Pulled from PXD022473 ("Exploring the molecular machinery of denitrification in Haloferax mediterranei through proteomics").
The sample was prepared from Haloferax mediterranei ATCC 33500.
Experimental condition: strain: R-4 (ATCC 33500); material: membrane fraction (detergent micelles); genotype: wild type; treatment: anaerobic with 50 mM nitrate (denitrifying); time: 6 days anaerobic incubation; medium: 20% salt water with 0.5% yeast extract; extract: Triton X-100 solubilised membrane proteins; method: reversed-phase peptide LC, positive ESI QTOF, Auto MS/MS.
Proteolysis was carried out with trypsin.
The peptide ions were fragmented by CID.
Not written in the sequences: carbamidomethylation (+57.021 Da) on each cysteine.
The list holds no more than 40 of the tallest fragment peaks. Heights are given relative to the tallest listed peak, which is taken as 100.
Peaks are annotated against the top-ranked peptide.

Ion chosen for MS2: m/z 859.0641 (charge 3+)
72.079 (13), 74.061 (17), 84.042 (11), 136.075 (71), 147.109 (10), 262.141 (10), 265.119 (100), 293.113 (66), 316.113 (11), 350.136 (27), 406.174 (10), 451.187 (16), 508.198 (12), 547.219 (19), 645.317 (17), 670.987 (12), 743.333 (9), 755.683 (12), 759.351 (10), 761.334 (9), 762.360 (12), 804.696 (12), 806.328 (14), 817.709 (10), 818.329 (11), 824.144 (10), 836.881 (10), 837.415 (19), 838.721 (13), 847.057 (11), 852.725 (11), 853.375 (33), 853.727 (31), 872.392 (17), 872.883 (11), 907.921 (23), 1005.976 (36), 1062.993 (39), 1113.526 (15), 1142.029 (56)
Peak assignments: imm V = 72.079 | y1 2+ = 74.061 | imm Y = 136.075 | y2 = 262.141 | a2 = 265.119 | b2 = 293.113 | b3 = 350.136 | b4 = 451.187 | b5 = 508.198 | b6-H2O = 547.219 | y6 = 645.317 | b8-H2O = 743.333 | y7 = 759.351 | b8 = 761.334 | y15 2+ = 836.881 | precursor-NH3 3+ = 853.375 | y16 2+ = 872.392 | y17 2+ = 907.921 | y19 2+ = 1005.976 | y21 2+ = 1062.993 | y22 2+ = 1113.526 | y23 2+ = 1142.029
Candidates, best first:
1) YEGTGGPVAALGGWHMTMNPNATDK (high, 99%)
Calculated monoisotopic mass: 2574.1631 Da | Error: +2.8 ppm | Cleavages seen: 12 of 24 | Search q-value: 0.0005 | Source protein: Extracellular solute-binding protein (rbsB-2, I3R826) | Protein positions: 379-403 | Observed mass: 2574.170 Da | Stretches of unproven order: Y1-E2, P7-V8, L11-M18, P20-T23